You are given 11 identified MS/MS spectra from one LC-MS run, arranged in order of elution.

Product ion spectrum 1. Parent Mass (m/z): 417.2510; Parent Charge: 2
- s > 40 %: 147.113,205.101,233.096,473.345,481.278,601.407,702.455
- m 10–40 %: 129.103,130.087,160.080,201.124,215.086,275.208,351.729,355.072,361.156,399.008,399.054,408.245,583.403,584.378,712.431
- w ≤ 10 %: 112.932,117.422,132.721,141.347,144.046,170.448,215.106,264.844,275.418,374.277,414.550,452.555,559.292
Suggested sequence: MTQVVKK
Estimated confidence: high
Modifications: none
Error: +4.1 ppm
Observed mass: 832.487 Da
Fragment matches:
129.103 → y1-H2O+
130.087 → y1-NH3+
147.113 → y1+
205.101 → a2+
215.086 → b2-H2O+
233.096 → b2+
275.208 → y2+
351.729 → y6++
361.156 → b3+
374.277 → y3+
408.245 → p-H2O++
473.345 → y4+
559.292 → b5+
584.378 → y5-NH3+
601.407 → y5+
702.455 → y6+

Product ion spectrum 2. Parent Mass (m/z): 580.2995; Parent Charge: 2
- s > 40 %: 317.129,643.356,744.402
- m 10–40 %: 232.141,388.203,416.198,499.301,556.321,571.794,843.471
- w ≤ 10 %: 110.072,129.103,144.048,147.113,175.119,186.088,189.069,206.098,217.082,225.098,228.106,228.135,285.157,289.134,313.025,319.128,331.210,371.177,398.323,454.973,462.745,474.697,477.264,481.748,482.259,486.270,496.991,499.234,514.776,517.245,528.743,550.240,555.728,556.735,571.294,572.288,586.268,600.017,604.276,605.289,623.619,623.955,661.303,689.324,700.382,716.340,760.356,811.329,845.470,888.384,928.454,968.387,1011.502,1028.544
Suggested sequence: MGQVTSGPAVGR
Estimated confidence: high
Modifications: none
Error: +2.5 ppm
Observed mass: 1158.584 Da
Fragment matches:
175.119 → y1+
186.088 → internal-GQ
189.069 → b2+
228.135 → internal-QV
232.141 → y2+
285.157 → internal-GQV
289.134 → a3+
317.129 → b3+
331.210 → y3+
388.203 → a4+
416.198 → b4+
477.264 → y10-H2O++
486.270 → y10++
499.234 → b5-H2O+
499.301 → y5+
514.776 → y11++
517.245 → b5+
556.321 → y6+
571.294 → p-H2O++
571.794 → p-NH3++
586.268 → b6-H2O+
604.276 → b6+
643.356 → y7+
661.303 → b7+
744.402 → y8+
843.471 → y9+
928.454 → b10+
1028.544 → y11+

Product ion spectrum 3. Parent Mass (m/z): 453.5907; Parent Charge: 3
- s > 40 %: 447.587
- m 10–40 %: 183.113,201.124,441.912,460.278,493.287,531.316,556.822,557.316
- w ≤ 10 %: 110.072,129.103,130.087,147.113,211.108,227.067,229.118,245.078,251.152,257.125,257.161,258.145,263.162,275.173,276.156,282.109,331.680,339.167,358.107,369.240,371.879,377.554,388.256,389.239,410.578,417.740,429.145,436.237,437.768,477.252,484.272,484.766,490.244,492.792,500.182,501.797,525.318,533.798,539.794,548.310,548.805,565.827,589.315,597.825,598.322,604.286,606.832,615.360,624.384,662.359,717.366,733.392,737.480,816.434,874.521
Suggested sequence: EVQQHLVHLQK
Estimated confidence: high
Modifications: none
Error: +2.7 ppm
Observed mass: 1357.750 Da
Fragment matches:
110.072 → imm(H)
129.103 → y1-H2O+
130.087 → y1-NH3+
147.113 → y1+
201.124 → a2+
211.108 → b2-H2O+
229.118 → b2+
251.152 → internal-HL
257.125 → internal-QQ
257.161 → y2-H2O+
258.145 → y2-NH3+
263.162 → y4++
275.173 → y2+
339.167 → b3-H2O+
369.240 → y6++
377.554 → y9+++
388.256 → y3+
410.578 → y10+++
437.768 → y7++
447.587 → p-H2O+++
477.252 → b8-H2O++
493.287 → y8-NH3++
501.797 → y8++
525.318 → y4+
533.798 → b9-H2O++
557.316 → y9-NH3++
565.827 → y9++
597.825 → b10-H2O++
598.322 → b10-NH3++
604.286 → b5-H2O+
606.832 → b10++
615.360 → y10++
624.384 → y5+
717.366 → b6-H2O+
816.434 → b7-H2O+
874.521 → y7+

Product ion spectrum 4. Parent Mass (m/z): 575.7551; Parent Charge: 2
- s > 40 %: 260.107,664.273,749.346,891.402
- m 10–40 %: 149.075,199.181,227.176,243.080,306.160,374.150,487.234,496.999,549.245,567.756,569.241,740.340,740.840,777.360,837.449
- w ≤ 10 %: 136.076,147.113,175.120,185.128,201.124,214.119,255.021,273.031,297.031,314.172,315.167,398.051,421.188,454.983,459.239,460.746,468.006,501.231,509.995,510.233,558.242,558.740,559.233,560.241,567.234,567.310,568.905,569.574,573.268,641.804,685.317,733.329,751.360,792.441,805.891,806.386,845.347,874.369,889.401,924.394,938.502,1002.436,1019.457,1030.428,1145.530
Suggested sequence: MQNIDQDMR
Estimated confidence: high
Modifications: none
Error: +4.3 ppm
Observed mass: 1149.496 Da
Fragment matches:
175.120 → y1+
243.080 → b2-NH3+
260.107 → b2+
306.160 → y2+
374.150 → b3+
421.188 → y3+
459.239 → a4+
487.234 → b4+
501.231 → y8-H2O++
510.233 → y8++
549.245 → y4+
664.273 → y5+
777.360 → y6+
845.347 → b7+
874.369 → y7-NH3+
891.402 → y7+
1002.436 → y8-NH3+
1019.457 → y8+

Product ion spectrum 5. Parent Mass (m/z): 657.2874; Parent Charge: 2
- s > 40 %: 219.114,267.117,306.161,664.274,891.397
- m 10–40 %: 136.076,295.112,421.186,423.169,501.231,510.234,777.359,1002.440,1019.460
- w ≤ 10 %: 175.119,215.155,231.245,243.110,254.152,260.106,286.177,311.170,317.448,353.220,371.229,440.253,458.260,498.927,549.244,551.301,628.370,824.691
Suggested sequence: YMQNIDQDMR
Estimated confidence: high
Modifications: none
Error: +4.7 ppm
Observed mass: 1312.560 Da
Fragment matches:
136.076 → imm(Y)
175.119 → y1+
243.110 → internal-QN
260.106 → internal-MQ
267.117 → a2+
295.112 → b2+
306.161 → y2+
421.186 → y3+
423.169 → b3+
501.231 → y8-H2O++
510.234 → y8++
549.244 → y4+
664.274 → y5+
777.359 → y6+
891.397 → y7+
1002.440 → y8-NH3+
1019.460 → y8+

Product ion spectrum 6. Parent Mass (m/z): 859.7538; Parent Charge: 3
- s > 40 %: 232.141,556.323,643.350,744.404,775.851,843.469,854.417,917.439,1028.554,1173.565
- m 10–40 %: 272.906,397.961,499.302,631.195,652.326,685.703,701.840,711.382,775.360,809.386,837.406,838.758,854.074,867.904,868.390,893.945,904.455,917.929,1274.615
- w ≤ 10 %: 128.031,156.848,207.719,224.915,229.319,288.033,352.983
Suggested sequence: SPEPSHGVLGPSEQM[Oxidation]GQVTSGPAVGR
Estimated confidence: fairly high
Modifications: oxidation on M15
Error: +4.1 ppm
Observed mass: 2576.240 Da
Fragment matches:
232.141 → y2+
499.302 → y5+
556.323 → y6+
643.350 → y7+
652.326 → y13++
701.840 → b14++
744.404 → y8+
775.360 → b15++
837.406 → y17++
843.469 → y9+
854.074 → p-NH3+++
867.904 → b17++
893.945 → y18++
904.455 → b9+
917.439 → b18++
1028.554 → y11+
1173.565 → b24++
1274.615 → b13+

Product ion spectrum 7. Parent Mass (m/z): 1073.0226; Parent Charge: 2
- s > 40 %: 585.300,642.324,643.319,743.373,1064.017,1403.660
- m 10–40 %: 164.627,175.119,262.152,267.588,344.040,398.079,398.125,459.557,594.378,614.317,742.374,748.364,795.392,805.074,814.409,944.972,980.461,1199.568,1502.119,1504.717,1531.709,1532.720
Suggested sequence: VSGEAGLQGFQQEATGPPESR
Estimated confidence: fairly high
Modifications: none
Error: +8.0 ppm
Observed mass: 2144.031 Da
Fragment matches:
175.119 → y1+
262.152 → y2+
585.300 → y5+
614.317 → b7+
642.324 → y6+
742.374 → b8+
743.373 → y7+
814.409 → y8+
1064.017 → p-H2O++
1199.568 → y11+
1403.660 → y13+
1531.709 → y14+
1532.720 → y14+ iso1

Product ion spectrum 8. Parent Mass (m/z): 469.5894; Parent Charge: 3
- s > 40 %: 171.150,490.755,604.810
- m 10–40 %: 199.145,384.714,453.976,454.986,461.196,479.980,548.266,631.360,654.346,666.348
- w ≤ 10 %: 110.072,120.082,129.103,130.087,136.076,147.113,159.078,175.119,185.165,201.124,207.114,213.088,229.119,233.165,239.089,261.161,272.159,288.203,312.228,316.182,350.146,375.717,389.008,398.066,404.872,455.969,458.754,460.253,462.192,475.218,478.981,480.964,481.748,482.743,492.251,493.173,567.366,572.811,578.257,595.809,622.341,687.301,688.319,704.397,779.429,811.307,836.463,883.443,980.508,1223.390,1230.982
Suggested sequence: VVLDPDHPLM[Oxidation]VR
Estimated confidence: high
Modifications: oxidation on M10
Error: +5.4 ppm
Observed mass: 1405.746 Da
Fragment matches:
110.072 → imm(H)
171.150 → a2+
175.119 → y1+
199.145 → b2+
201.124 → internal-LD-CO
213.088 → internal-DP
229.119 → internal-LD
312.228 → b3+
316.182 → y5++
350.146 → internal-PDH
384.714 → y6++
458.754 → y8-CH4SO++
481.748 → y8-H2O++
490.755 → y8++
548.266 → y9++
567.366 → y5-CH4SO+
572.811 → y10-CH4SO++
595.809 → y10-H2O++
604.810 → y10++
622.341 → y11-CH4SO++
631.360 → y5+
654.346 → y11++
883.443 → y7+
980.508 → y8+

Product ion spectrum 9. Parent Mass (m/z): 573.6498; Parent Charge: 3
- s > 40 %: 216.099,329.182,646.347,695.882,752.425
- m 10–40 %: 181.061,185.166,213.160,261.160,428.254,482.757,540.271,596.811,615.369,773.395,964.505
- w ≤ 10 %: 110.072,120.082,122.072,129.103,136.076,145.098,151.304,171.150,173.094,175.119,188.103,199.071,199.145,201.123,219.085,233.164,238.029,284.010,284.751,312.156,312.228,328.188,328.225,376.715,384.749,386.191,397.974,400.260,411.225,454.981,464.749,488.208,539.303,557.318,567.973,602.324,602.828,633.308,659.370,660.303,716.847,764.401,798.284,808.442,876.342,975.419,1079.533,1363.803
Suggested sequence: SQLVVLDPDHPLMVR
Estimated confidence: high
Modifications: none
Error: +5.3 ppm
Observed mass: 1717.928 Da
Fragment matches:
110.072 → imm(H)
171.150 → internal-VV-CO
175.119 → y1+
185.166 → internal-LV-CO
188.103 → a2+
199.071 → b2-NH3+
199.145 → internal-VV
213.160 → internal-LV
216.099 → b2+
312.156 → b3-NH3+
312.228 → internal-LVV
328.188 → internal-VLD
329.182 → b3+
376.715 → y6++
400.260 → a4+
411.225 → b4-NH3+
428.254 → b4+
482.757 → y8++
540.271 → y9++
567.973 → p-NH3+++
596.811 → y10++
615.369 → y5+
646.347 → y11++
695.882 → y12++
752.425 → y6+
764.401 → b14-NH3++
964.505 → y8+
1079.533 → y9+

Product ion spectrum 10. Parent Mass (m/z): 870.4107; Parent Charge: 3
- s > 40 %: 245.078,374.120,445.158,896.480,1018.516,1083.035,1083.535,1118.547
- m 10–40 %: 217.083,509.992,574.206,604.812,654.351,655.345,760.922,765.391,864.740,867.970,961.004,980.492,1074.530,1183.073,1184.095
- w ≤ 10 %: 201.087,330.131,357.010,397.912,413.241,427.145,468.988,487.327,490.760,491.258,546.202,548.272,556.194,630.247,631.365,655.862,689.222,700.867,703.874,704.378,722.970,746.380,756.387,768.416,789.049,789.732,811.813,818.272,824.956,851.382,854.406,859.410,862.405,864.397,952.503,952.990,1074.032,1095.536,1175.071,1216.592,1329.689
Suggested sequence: DEEAEDEGSQLVVLDPDHPLM[Oxidation]VR
Estimated confidence: high
Modifications: oxidation on M21
Error: +5.4 ppm
Observed mass: 2608.210 Da
Fragment matches:
201.087 → internal-EA
217.083 → a2+
245.078 → b2+
330.131 → internal-EEA
374.120 → b3+
427.145 → b4-H2O+
445.158 → b4+
490.760 → y8++
491.258 → y8++ iso1
548.272 → y9++
556.194 → b5-H2O+
574.206 → b5+
604.812 → y10++
631.365 → y5+
654.351 → y11++
689.222 → b6+
703.874 → y12++
704.378 → y12++ iso1
768.416 → y6+
789.049 → y21+++
818.272 → b7+
864.397 → p-H2O+++
864.740 → p-NH3+++
867.970 → y15++
896.480 → y16++
961.004 → y17++
980.492 → y8+
1018.516 → y18++
1074.032 → y19-H2O++
1074.530 → y19-NH3++
1083.035 → y19++
1083.535 → y19++ iso1
1095.536 → y9+
1118.547 → y20++
1183.073 → y21++

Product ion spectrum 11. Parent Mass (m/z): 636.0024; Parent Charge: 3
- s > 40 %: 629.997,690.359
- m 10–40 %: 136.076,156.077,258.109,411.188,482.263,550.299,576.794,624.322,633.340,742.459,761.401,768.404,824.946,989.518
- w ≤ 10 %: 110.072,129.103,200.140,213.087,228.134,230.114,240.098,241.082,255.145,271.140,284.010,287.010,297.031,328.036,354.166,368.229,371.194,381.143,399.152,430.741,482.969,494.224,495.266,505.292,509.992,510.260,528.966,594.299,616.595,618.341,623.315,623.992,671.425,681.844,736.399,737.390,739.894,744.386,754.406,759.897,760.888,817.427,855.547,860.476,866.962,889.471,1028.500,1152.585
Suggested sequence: QELGVNLYEVQQHLVH
Estimated confidence: high
Modifications: none
Error: +5.7 ppm
Observed mass: 1904.985 Da
Fragment matches:
110.072 → imm(H)
136.076 → imm(Y)
156.077 → y1+
200.140 → internal-NL-CO
228.134 → internal-NL
230.114 → a2+
240.098 → b2-H2O+
241.082 → b2-NH3+
255.145 → y2+
258.109 → b2+
271.140 → internal-GVN
354.166 → b3-NH3+
368.229 → y3+
371.194 → b3+
411.188 → b4-NH3+
430.741 → y7++
495.266 → y8++
505.292 → y4+
510.260 → b5-NH3+
550.299 → y14+++
576.794 → y9++
623.315 → b6-H2O+
629.997 → p-H2O+++
681.844 → y11-NH3++
690.359 → y11++
736.399 → b7-H2O+
737.390 → b7-NH3+
739.894 → y12++
744.386 → y6-NH3+
754.406 → b7+
759.897 → y13-NH3++
760.888 → b13-H2O++
761.401 → y6+
768.404 → y13++
817.427 → b14-H2O++
824.946 → y14++
860.476 → y7+
866.962 → b15-H2O++
889.471 → y15++
989.518 → y8+
1028.500 → b9-H2O+
1152.585 → y9+

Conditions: Sample species: Homo sapiens. Frag. method: HCD.